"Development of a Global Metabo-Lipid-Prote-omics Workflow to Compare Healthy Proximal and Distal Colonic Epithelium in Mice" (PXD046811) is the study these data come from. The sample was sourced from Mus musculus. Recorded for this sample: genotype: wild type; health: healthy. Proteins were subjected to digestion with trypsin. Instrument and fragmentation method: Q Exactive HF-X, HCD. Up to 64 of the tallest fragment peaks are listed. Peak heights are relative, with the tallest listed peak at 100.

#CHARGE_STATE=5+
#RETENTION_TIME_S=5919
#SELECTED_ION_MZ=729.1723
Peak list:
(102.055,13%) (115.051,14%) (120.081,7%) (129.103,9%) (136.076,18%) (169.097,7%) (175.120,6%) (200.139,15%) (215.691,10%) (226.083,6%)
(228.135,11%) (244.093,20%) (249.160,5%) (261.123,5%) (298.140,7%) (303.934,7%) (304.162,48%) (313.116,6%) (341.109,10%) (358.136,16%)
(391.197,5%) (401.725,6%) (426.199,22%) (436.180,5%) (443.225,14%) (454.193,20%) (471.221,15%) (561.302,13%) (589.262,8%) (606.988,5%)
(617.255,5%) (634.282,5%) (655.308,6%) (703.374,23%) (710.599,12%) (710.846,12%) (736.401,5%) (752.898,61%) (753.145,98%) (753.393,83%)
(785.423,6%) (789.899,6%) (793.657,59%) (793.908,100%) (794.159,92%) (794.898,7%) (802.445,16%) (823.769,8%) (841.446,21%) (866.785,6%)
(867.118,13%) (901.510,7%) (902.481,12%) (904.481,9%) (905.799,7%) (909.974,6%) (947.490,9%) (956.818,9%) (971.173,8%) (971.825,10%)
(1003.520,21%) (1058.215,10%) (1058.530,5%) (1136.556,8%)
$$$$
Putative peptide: GGENIYPAELEDFFLKHPQVQEAQVVGVKDER
Probability: 99%
Alternatives: -
Modified residues: none | Elemental formula: C163H249N43O52 | Theoretical neutral mass: 3640.8162 Da | Intensity explained: 37% | From protein: Medium-chain acyl-CoA ligase ACSF2, mitochondrial (Acsf2, Q8VCW8) | Species: Mus musculus | Neutral mass: 3640.825 Da
Peak annotations: 175.120 (y1) | 304.162 (y2) | 703.374 (y6) | 802.445 (y7) | 401.725 (y7(2+)) | 901.510 (y8) | 841.446 (y15(2+)) | 561.302 (y15(3+)) | 909.974 (y16(2+)) | 606.988 (y16(3+)) | 736.401 (y19(3+)) | 785.423 (y20(3+)) | 823.769 (y21(3+)) | 866.785 (y22(3+)) | 904.481 (y23(3+)) | 947.490 (y24(3+)) | 971.173 (y25(3+)) | 1003.520 (y26(3+)) | 115.051 (b2) | 244.093 (b3) | 358.136 (b4) | 471.221 (b5) | 634.282 (b6) | 226.083 (b3-18) | 341.109 (b4-17) | 454.193 (b5-17) | 617.255 (b6-17) | 443.225 (a5) | 298.140 (int(PAE)) | 391.197 (int(NIY)) | 102.055 (imm. E) | 120.081 (imm. F) | 136.076 (imm. Y) | 867.118 (y22(3+)+i)